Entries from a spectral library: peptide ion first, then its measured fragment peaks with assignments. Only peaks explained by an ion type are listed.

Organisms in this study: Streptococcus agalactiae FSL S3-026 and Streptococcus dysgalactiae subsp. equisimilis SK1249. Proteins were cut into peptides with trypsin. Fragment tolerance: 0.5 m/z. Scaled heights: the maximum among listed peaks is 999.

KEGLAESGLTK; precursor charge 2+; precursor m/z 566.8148
240.07 78 b2-H2O
248.11 40 y2
258.12 36 b2
343.30 187 y3-H2O
411.26 22 b4-NH3
418.27 26 y4
428.27 49 b4
499.32 36 b5
505.29 175 y5
558.18 999 precursor-H2O++
628.33 118 b6
629.36 36 b6 iso1
634.32 106 y6
635.36 35 y6 iso1
705.36 208 y7
706.35 91 y7 iso1
818.46 31 y8
875.47 408 y9
876.44 206 y9 iso1
885.44 123 b9
886.41 62 b9 iso1
968.45 23 b10-H2O
986.47 176 b10
1004.48 623 y10
1005.45 332 y10 iso1
Confidence in the match: 0.99